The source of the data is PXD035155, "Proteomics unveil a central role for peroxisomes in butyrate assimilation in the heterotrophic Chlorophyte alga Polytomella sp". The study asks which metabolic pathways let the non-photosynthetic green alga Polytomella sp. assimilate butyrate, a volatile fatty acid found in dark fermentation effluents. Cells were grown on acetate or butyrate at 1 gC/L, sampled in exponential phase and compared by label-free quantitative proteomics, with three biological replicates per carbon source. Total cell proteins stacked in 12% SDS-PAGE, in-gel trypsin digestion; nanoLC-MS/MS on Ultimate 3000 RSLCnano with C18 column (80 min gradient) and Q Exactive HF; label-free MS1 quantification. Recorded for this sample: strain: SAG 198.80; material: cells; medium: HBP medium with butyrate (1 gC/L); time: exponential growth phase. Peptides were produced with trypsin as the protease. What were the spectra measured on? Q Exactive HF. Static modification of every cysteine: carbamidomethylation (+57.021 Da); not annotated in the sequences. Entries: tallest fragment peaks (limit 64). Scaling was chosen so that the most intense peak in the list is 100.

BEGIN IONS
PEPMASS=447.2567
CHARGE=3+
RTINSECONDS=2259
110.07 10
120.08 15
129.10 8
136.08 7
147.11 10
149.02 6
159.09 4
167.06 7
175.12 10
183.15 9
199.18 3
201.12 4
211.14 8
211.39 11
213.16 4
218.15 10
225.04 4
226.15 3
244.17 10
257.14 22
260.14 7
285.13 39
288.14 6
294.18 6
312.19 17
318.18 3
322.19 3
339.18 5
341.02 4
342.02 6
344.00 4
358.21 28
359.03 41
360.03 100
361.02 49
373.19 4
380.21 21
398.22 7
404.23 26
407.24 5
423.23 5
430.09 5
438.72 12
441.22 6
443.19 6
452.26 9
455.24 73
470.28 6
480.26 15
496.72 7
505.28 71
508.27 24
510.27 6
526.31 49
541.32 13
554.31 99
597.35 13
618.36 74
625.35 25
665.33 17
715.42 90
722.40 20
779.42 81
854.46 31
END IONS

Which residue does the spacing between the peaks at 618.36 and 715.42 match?
The spacing of 97.06 matches proline (P), whose residue mass is 97.05.

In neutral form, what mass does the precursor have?
It comes to 1338.748 Da, via (m/z − 1.00728) × 3.

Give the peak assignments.
  554.31 b5
  715.42 y6
  618.36 y5
  455.24 b4
  505.28 y4
  526.31 a5
  285.13 b2
  358.21 y6++
  404.23 y3
  625.35 b6
  257.14 a2
  380.21 b3-H2O
  722.40 b7
  312.19 internal PLT
  120.08 F immonium
  597.35 a6
  218.15 y2
  110.07 H immonium
  147.11 y1
  183.15 internal PL-CO
  129.10 y1-H2O
  211.14 internal PL
  398.22 b3
  260.14 internal TW-CO
  288.14 internal TW
  294.18 internal PLT-H2O
  159.09 W immonium
  201.12 y2-NH3
  318.18 internal FLG

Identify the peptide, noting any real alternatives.
HFLGVAPLTWAK
Certainty: 0.99